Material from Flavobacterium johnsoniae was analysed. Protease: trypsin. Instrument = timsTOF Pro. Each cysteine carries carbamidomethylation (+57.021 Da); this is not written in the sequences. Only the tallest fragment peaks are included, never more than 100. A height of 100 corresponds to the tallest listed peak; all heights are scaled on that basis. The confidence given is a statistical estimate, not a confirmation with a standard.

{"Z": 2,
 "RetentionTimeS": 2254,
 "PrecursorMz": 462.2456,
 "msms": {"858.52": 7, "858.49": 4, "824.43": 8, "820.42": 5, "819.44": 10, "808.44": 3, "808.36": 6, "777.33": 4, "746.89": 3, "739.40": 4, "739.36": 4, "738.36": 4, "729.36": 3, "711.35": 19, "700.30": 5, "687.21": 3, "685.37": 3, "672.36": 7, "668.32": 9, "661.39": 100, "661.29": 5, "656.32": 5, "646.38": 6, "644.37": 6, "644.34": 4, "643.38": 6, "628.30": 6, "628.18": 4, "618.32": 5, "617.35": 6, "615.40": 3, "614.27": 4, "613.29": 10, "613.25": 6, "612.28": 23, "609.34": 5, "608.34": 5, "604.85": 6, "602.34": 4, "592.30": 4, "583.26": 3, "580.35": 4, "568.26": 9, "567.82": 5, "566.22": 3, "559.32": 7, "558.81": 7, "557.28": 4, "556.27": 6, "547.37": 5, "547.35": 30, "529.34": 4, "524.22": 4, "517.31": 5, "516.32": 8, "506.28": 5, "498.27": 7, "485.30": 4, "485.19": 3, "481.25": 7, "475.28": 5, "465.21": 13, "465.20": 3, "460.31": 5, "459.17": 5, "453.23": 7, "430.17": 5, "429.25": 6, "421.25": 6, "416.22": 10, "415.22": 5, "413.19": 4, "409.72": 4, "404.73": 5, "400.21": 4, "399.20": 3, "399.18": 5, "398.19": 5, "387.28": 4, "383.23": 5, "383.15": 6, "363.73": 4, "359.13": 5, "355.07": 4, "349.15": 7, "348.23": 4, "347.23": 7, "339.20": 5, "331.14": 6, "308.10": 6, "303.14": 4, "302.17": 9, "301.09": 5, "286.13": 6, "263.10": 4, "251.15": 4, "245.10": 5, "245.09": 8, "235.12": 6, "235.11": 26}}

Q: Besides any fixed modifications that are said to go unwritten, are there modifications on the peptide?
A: No.

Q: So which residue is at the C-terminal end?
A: It is lysine (K).

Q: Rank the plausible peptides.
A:
1. DFNSITVK, probability 99%

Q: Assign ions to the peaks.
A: 235.11 = a2+ | 245.09 = b2-H2O+ | 263.10 = b2+ | 347.23 = y3+ | 349.15 = a3+ | 404.73 = y7++ | 416.22 = internal-NSIT | 453.23 = p-H2O++ | 460.31 = y4+ | 529.34 = y5-H2O+ | 547.35 = y5+ | 643.38 = y6-H2O+ | 644.37 = y6-NH3+ | 661.29 = b6-NH3+ | 661.39 = y6+ | 808.44 = y7+
Likely co-fragmented peptide: TLVFCTGK [z=2] - 465.21 = y4+ | 612.28 = y5+ | 711.35 = y6+ | 824.43 = y7+